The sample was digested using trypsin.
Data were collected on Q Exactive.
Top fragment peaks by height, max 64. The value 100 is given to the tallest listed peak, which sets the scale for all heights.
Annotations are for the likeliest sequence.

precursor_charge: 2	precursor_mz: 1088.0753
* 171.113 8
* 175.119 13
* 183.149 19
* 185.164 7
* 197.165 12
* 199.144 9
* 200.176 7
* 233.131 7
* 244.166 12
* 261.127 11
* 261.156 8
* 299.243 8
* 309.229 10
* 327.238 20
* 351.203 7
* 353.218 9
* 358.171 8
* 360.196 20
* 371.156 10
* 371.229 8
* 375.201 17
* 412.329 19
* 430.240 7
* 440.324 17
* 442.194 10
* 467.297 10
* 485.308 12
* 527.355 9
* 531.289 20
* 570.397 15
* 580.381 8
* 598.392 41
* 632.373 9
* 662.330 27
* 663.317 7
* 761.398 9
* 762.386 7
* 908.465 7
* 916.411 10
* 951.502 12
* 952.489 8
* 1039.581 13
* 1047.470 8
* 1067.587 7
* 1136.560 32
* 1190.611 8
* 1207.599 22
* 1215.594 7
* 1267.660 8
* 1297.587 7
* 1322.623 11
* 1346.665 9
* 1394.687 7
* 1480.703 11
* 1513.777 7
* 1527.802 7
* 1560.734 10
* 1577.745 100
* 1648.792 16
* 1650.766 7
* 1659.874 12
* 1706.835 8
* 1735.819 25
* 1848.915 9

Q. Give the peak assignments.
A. 199.144: int(VV), 200.176: a2, 261.156: y2, 299.243: a3, 309.229: b3-18, 327.238: b3, 358.171: y3-17, 371.156: int(PSAD), 371.229: int(VISA), 375.201: y3, 412.329: a4, 440.324: b4, 442.194: int(PSADA), 527.355: b5, 531.289: y5, 570.397: a6, 580.381: b6-18, 598.392: b6, 662.330: y6, 761.398: y7, 908.465: y8, 1039.581: b11, 1136.560: y10, 1207.599: y11, 1267.660: b13, 1322.623: y12, 1480.703: y14, 1560.734: y15-17, 1577.745: y15, 1648.792: y16, 1735.819: y17, 1848.915: y18

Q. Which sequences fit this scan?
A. KVVISAPSADAPMFVMGVNNK
Confidence: near certain

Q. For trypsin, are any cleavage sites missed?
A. 1 (after K1).

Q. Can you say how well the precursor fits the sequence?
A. Calculation gives m/z 1088.0687, hence an error of +6.1 ppm.

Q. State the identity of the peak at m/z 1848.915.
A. m/z 1848.915 is assigned as y18, that is, the last 18 residues (ISAPSADAPMFVMGVNNK), charge 1+.